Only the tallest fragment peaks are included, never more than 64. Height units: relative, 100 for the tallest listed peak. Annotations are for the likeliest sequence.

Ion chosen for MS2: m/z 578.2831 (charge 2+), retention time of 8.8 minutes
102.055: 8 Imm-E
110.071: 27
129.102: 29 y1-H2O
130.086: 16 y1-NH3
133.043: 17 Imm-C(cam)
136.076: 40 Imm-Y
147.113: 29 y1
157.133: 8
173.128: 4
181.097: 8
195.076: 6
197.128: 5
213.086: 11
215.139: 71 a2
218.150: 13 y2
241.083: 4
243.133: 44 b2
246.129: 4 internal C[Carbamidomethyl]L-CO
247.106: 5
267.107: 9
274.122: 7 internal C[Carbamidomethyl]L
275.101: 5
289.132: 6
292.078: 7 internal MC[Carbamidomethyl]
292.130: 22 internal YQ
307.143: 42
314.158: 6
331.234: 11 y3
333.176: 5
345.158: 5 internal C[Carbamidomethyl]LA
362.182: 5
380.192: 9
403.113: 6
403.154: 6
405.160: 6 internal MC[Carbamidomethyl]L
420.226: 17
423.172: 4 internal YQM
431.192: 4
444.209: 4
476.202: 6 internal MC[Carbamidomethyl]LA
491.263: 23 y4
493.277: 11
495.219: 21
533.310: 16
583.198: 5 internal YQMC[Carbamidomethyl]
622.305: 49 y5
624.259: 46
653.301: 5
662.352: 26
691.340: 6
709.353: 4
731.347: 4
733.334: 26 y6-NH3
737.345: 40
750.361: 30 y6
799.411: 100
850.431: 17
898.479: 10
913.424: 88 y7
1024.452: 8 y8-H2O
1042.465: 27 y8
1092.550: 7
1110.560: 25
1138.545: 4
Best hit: LEYQMC[Carbamidomethyl]LAK (prob. 99%)
Molecular formula: C50H82N12O15S2; Calculated monoisotopic mass: 1154.5464 Da; Precursor mass error: +4.5 ppm; Explained intensity: 52%; Bond coverage: 8 of 8; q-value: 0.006; Precursor neutral mass: 1154.552 Da

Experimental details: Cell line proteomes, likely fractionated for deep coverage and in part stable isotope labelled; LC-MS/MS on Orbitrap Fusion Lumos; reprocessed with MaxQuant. Proteolysis: trypsin. Note that the instrument was Orbitrap Fusion Lumos.